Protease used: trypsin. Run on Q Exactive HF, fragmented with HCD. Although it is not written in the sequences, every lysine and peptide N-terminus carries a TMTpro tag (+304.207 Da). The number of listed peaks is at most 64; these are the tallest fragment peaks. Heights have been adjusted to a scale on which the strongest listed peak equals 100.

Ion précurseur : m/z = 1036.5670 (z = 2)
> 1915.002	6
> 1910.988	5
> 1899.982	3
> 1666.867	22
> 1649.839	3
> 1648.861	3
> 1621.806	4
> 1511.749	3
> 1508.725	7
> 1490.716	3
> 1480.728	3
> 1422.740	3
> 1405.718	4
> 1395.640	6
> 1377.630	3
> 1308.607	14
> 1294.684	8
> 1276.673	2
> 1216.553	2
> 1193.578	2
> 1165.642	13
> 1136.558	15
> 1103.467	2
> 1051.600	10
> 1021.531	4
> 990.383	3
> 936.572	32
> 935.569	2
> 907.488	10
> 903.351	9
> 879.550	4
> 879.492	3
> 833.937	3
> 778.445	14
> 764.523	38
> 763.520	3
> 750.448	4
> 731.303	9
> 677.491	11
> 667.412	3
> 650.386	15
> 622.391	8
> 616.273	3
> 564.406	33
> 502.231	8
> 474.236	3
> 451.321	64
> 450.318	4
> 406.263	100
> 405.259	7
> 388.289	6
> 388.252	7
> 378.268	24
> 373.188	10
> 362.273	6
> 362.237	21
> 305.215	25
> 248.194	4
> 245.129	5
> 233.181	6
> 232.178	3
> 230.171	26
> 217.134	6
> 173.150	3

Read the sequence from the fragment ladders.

The precursor ion at m/z 1036.5670 carries charge 2+, so its neutral mass is 2071.119 Da.

Reading from the C-terminal end, the y series starts at water plus a proton (19.018):
y1 451.321: +432.303 = K(+304.21)
y2 564.406: +113.085 = L/I
y3 677.491: +113.085 = L/I
y4 764.523: +87.032 = S
y5 879.550: +115.027 = D
y6 936.572: +57.022 = G
y7 1051.600: +115.028 = D
y8 1165.642: +114.042 = N
y9 1294.684: +129.042 = E
y10 1422.740: +128.056 = Q
y12 1666.867: +244.127 = a gap that could be F + P, or L/I + M
Subtract the last y ion from the whole peptide (MH+): 405.26 = T with the terminal +304.21

b series | from N-terminus | start H+ (1.007):
b1 406.263: +405.256 = T with the terminal +304.21
b3 650.386: +244.123 = a gap that could be F + P, or L/I + M
b4 778.445: +128.059 = Q
b5 907.488: +129.043 = E
b6 1021.531: +114.043 = N
b7 1136.558: +115.027 = D
b8 1193.578: +57.020 = G
b9 1308.607: +115.029 = D
b10 1395.640: +87.033 = S
b11 1508.725: +113.085 = L/I
b12 1621.806: +113.081 = L/I
From: last b ion; to: whole peptide (MH+ - H2O); difference: 432.31 = K(+304.21)

Combined: T[gap 244.123]QENDGDSLLK. These steps give only the mass of each gap. Leu and Ile weigh the same, so both are written L.

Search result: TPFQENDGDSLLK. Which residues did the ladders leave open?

244.123: PF, 244.121 by calculation
The peptide's calculated mass is 2071.108 Da.

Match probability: 0.99
Peak labels: 217.134 [int. PF-CO], 245.129 [int. PF], 305.215 [cleaved tag], 373.188 [int. PFQ], 378.268 [a1], 406.263 [b1], 451.321 [y1], 502.231 [int. PFQE], 564.406 [y2], 616.273 [int. PFQEN], 622.391 [a3], 650.386 [b3], 677.491 [y3], 731.303 [int. PFQEND], 750.448 [a4], 764.523 [y4], 778.445 [b4], 833.937 [y12²⁺], 879.492 [a5], 879.550 [y5], 907.488 [b5], 936.572 [y6], 1021.531 [b6], 1051.600 [y7], 1136.558 [b7], 1165.642 [y8], 1193.578 [b8], 1276.673 [y9-H2O], 1294.684 [y9], 1308.607 [b9], 1377.630 [b10-H2O], 1395.640 [b10], 1405.718 [y10-NH3], 1422.740 [y10], 1480.728 [a11], 1490.716 [b11-H2O], 1508.725 [b11], 1621.806 [b12], 1648.861 [y12-H2O], 1649.839 [y12-NH3], 1666.867 [y12]